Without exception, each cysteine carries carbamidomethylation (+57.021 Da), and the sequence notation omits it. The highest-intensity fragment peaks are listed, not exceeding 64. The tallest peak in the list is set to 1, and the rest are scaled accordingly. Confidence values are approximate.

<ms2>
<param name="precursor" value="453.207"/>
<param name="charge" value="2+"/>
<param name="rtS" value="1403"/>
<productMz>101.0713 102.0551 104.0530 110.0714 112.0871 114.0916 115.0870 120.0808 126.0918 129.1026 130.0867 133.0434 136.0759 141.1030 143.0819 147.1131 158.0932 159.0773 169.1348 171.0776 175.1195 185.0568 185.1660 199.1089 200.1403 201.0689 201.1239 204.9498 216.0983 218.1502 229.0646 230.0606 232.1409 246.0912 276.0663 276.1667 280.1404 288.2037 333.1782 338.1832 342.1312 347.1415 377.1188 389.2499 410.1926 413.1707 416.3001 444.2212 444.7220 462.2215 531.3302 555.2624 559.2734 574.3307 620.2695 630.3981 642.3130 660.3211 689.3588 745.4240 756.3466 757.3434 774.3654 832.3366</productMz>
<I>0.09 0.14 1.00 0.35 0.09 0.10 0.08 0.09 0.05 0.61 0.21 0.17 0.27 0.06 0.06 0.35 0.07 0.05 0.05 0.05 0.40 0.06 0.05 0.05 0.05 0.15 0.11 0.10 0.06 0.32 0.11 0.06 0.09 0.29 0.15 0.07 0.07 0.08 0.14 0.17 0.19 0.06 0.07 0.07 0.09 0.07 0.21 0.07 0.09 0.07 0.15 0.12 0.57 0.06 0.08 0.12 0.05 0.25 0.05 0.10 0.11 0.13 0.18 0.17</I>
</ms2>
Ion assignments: y1 = 147.1131 | y2 = 218.1502 | y3 = 333.1782 | y4 = 462.2215 | y5 = 559.2734 | y5++ = 280.1404 | y6 = 660.3211 | y7 = 774.3654 | b2 = 246.0912 | b3 = 347.1415 | y1-H2O = 129.1026 | y1-NH3 = 130.0867 | y2-H2O = 200.1403 | y2-NH3 = 201.1239 | y6-H2O = 642.3130 | y7-H2O = 756.3466 | y7-NH3 = 757.3434 | b2-NH3 = 229.0646 | int(TP) = 199.1089 | int(NT) = 216.0983 | int(PED) = 342.1312 | int(PEDA) = 413.1707 | imm E = 102.0551 | imm M = 104.0530
Interpretation: MNTPEDAK (0.99)
Modified residues: none
Calculated mass: 904.3960 Da
Source protein: Dolichyl-diphosphooligosaccharide--protein glycosyltransferase subunit STT3A (101737095, A0A8R2AGQ2)
Position in protein: 519-526
Precursor neutral mass: 904.399 Da
Residues whose order the peaks leave open: none

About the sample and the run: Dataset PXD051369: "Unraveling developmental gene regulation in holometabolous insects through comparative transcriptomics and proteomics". Sampled organism(s): Bombyx mori. Developmental time course of the silkworm Bombyx mori covering egg, larval, pupal and adult stages, profiled by paired proteomics and 3' RNA-seq from the same whole-animal samples. Five pooled replicates per timepoint were measured by label-free single-shot proteomics to characterise stage-specific protein dynamics and compare them with transcripts and with Drosophila melanogaster. The sample: material: whole animal; time: pupa, day 3 post-pupation; stage: pupa. Cleavage enzyme: trypsin. Mass spectrometer: Orbitrap Exploris 480. Fragmentation method: HCD.